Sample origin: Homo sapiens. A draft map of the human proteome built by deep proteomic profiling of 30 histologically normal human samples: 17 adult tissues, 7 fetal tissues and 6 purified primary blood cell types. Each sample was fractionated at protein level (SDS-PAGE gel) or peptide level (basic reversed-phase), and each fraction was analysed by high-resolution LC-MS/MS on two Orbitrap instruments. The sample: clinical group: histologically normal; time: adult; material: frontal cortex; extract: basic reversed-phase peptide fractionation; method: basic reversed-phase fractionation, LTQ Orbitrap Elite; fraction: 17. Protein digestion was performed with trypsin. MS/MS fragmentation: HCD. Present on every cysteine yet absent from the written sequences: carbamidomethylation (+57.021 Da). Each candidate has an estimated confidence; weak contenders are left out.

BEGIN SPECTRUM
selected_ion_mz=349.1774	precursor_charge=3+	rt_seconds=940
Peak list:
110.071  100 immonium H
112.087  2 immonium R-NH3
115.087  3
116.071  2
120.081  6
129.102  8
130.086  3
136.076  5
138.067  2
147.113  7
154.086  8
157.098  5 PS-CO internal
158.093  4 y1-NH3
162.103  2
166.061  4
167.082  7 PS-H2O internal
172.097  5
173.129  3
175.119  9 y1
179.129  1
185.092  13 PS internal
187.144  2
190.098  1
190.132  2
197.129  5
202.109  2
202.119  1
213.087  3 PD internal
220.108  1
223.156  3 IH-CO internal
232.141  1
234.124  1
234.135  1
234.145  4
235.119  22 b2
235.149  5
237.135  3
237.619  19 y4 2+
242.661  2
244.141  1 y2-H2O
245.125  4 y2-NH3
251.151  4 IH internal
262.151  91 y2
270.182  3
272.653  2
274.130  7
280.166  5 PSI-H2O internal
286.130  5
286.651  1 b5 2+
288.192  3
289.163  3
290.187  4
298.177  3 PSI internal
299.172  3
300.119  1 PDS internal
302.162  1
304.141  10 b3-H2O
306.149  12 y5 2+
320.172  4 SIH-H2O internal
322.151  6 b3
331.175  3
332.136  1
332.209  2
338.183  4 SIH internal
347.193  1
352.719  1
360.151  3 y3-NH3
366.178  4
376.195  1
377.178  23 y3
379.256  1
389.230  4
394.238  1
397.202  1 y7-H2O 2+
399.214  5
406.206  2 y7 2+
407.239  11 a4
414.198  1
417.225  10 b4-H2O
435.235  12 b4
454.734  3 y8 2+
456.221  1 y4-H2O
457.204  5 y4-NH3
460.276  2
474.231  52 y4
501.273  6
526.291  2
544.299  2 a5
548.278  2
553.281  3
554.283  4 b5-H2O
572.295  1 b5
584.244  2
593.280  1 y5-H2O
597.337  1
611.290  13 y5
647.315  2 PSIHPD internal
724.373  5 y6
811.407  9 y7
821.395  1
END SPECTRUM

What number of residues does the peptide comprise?
A total of 9 residues.

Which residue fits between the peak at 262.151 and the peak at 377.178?
The distance between the peaks is 115.027, which fits the residue mass of aspartate (D), 115.027.

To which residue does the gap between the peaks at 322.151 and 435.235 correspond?
Gap: 113.084 | Match: leucine or isoleucine (L/I) | Residue mass: 113.084

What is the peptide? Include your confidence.
#1 HPSIHPDSR (prob. 0.99)

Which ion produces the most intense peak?
That peak, m/z 110.071, is immonium H: the immonium ion of histidine.